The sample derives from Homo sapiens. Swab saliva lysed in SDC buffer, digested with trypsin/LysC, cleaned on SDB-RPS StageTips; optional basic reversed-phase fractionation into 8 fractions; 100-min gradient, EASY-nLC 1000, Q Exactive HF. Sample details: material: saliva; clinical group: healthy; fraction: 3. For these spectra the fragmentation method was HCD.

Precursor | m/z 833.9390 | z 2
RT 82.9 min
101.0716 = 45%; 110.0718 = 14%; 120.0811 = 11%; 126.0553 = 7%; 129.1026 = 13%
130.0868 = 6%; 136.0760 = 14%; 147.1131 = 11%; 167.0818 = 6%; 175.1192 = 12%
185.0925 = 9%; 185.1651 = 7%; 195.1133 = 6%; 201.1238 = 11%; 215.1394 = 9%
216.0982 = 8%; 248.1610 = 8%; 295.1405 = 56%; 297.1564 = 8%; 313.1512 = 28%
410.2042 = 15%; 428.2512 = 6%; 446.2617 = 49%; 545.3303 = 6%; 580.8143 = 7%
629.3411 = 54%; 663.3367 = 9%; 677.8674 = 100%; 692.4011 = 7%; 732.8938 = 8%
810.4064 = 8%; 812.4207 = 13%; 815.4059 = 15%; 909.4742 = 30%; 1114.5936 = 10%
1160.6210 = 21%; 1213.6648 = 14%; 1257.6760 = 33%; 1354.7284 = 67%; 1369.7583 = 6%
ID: PSQPPPQ[+0.9840]EIFVPTTK
Probability correct: 99%
Close rivals: none close
Theoretical neutral mass: 1665.8614 Da | Mass error: +1.2 ppm | From protein: Small proline-rich protein 3 (SPRR3, Q9UBC9) | Observed mass: 1665.863 Da | Order not fixed by the main ion series: P1-S2, P6-I9, P12-T13
Fragment matches:
101.0716 = 45% imm. Q; 110.0718 = 14% ?; 120.0811 = 11% imm. F; 126.0553 = 7% ?; 129.1026 = 13% y1-H2O
130.0868 = 6% y1-NH3; 136.0760 = 14% ?; 147.1131 = 11% y1; 167.0818 = 6% b2-H2O; 175.1192 = 12% ?
185.0925 = 9% b2; 185.1651 = 7% ?; 195.1133 = 6% internal-PP; 201.1238 = 11% ?; 215.1394 = 9% ?
216.0982 = 8% internal-SQ; 248.1610 = 8% y2; 295.1405 = 56% b3-H2O; 297.1564 = 8% ?; 313.1512 = 28% b3
410.2042 = 15% b4; 428.2512 = 6% y4-H2O; 446.2617 = 49% y4; 545.3303 = 6% y5; 580.8143 = 7% y10^2+
629.3411 = 54% y11^2+; 663.3367 = 9% internal-PPPQ[+0.9840]EI; 677.8674 = 100% y12^2+; 692.4011 = 7% y6; 732.8938 = 8% y13-H2O^2+
810.4064 = 8% ?; 812.4207 = 13% ?; 815.4059 = 15% ?; 909.4742 = 30% ?; 1114.5936 = 10% ?
1160.6210 = 21% y10; 1213.6648 = 14% ?; 1257.6760 = 33% y11; 1354.7284 = 67% y12; 1369.7583 = 6% ?